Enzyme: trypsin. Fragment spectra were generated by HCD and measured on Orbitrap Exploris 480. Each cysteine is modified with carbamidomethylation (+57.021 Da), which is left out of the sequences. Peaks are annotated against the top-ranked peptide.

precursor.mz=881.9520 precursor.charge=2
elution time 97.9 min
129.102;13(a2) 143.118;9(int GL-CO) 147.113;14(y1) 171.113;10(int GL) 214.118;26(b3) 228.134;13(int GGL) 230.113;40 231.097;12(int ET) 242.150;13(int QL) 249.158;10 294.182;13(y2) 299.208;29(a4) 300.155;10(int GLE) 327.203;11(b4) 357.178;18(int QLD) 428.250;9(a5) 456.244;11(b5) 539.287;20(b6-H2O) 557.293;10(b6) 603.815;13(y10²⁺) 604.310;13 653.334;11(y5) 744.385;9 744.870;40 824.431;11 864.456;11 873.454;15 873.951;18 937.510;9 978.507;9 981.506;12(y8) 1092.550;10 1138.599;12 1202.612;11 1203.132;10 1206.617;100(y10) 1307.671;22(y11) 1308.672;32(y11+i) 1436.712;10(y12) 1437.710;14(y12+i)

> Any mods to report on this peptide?
Nope.

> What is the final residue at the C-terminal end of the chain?
K, lysine.

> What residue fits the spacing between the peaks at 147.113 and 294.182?
Taking the difference yields 147.069, in agreement with phenylalanine (F), residue mass 147.068.

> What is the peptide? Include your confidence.
VGGLETPQSQLDMLFK (near certain)